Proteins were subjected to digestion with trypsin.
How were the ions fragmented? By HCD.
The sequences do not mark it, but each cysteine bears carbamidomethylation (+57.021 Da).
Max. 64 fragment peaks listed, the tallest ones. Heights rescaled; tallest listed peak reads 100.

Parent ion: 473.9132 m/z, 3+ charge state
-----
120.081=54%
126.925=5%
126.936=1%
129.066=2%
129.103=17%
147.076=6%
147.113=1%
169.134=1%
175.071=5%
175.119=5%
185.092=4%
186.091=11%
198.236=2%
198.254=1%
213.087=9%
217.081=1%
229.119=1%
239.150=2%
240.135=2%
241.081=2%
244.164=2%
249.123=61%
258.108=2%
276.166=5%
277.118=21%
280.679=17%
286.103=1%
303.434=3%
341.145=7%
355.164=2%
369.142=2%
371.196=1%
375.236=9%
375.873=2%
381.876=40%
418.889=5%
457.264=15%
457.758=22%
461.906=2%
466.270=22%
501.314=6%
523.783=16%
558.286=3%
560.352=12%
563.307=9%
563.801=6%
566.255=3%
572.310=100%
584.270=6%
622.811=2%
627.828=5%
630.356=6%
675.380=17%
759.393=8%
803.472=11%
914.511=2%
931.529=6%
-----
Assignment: FEPDQKDGKVTR [99%]
PTMs: none | Molecular formula: C61H98N18O21 | Calculated mass: 1418.7154 Da | Precursor mass error: +1.7 ppm | Residues the ladder does not order: F1-E2, G8-K9
What each peak is: 120.081 (Imm-F), 175.119 (y1), 185.092 (internal-PD-28), 213.087 (internal-PD), 249.123 (a2), 276.166 (y2), 277.118 (b2), 280.679 (y5^2), 341.145 (internal-PDQ), 375.236 (y3), 381.876 (y10^3), 457.264 (y8-18^2), 457.758 (y8-17^2), 466.270 (y8^2), 523.783 (y9^2), 560.352 (y5), 563.307 (y10-18^2), 563.801 (y10-17^2), 572.310 (y10^2), 584.270 (internal-PDQKD), 627.828 (y11-18^2), 675.380 (y6), 803.472 (y7), 914.511 (y8-17), 931.529 (y8)